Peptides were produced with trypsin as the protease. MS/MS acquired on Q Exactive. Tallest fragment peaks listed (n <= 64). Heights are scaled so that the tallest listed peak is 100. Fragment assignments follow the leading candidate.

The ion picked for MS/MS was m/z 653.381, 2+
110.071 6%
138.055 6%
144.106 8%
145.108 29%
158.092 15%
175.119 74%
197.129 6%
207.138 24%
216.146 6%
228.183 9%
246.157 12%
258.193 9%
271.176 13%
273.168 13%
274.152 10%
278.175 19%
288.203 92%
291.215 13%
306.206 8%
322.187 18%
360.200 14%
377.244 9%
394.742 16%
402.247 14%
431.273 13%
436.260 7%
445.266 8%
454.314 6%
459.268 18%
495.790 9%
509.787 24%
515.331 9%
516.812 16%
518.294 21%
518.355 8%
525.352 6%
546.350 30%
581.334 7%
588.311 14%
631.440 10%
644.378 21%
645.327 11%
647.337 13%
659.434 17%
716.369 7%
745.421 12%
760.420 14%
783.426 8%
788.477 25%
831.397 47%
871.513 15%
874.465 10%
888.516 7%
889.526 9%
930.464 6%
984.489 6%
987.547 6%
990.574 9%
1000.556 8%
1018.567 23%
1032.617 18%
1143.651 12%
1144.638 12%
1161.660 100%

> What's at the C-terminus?
R, arginine.

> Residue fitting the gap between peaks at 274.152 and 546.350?
Spacing 272.198 -> lysine (K) with an iTRAQ 4-plex tag, residue mass 272.197.

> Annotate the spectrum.
intact tag 145.108; y1-17 158.092; y1 175.119; a1 246.157; y2-17 271.176; b1 274.152; y2 288.203; b4^2 394.742; b5-18^2 436.260; b5^2 445.266; b6^2 509.787; internal-K(+144.10)IE 515.331; y7^2 516.812; y4 518.294; a2 518.355; b2 546.350; a3 631.440; p-18^2 644.378; y5 647.337; b3 659.434; y6 760.420; b4 788.477; b5-18 871.513; b5 889.526; a6 990.574; b6-18 1000.556; b6 1018.567; y7 1032.617

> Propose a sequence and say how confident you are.
(+144.10)-EK(+144.10)IETELR - high, 99%

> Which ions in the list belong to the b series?
b1, b2, b3, b4, b5 and b6.

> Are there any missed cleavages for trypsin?
1, namely after K2.

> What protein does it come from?
14-3-3 protein zeta/delta (Ywhaz, P63101), residues 84 to 91 (shared; other genes: 1).

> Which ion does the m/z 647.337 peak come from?
m/z 647.337 is labelled y5, which refers to the last 5 residues (ETELR), charge 1+.